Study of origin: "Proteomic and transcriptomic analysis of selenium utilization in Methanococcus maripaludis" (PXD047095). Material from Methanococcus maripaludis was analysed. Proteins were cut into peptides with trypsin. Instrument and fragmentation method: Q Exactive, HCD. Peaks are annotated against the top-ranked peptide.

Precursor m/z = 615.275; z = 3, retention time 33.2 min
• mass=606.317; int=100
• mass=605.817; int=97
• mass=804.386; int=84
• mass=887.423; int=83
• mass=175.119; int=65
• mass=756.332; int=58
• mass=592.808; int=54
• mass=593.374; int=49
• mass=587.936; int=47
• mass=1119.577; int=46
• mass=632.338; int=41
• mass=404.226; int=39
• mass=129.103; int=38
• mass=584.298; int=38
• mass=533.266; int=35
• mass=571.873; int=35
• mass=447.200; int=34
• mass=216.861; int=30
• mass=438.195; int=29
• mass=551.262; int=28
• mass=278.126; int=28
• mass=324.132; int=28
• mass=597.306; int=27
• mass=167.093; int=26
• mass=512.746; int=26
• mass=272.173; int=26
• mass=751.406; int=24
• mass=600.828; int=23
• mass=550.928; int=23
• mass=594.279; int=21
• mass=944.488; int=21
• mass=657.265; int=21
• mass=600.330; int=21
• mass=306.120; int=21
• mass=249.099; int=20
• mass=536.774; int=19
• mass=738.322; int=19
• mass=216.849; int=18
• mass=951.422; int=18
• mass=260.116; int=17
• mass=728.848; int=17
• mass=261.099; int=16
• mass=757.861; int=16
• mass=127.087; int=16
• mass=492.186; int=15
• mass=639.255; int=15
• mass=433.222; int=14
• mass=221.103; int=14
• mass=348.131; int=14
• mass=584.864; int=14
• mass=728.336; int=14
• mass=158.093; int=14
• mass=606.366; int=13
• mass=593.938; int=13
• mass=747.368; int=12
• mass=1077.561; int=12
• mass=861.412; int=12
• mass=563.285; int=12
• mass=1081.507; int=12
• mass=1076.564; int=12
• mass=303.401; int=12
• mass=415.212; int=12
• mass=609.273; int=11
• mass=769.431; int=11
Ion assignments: 175.119 = y1 +R; 404.226 = y4 +GAT; 533.266 = y5 +E; 632.338 = y6 +V; 747.368 = y7 +D; 804.386 = y8 +G; 951.422 = y9 +M(ox); 594.279 = y11(2+) +VH; 324.132 = b2 +EH(cam); 657.265 = b5 +DAF; 756.332 = b6 +V; 447.200 = b7(2+) +H; 158.093 = y1-NH3; 887.423 = y9-CH4SO; 306.120 = b2-H2O; 492.186 = b4-H2O; 639.255 = b5-H2O; 738.322 = b6-H2O; 438.195 = b7-H2O(2+); 728.336 = a6; 593.938 = precursor-CH4SO(3+); 609.273 = precursor-H2O(3+)
Likeliest peptide: EH(cam)DAFVHM(ox)GDVEGATR
ID confidence: weak, 45%
Alternative assignments: E(cam)HDAFVHM(ox)GDVEGATR (very weak, 15%); (cam)-EHDAFVHM(ox)GDVEGATR (very weak, 15%)
The peaks do not settle the modification site.
Observed mass: 1842.803 Da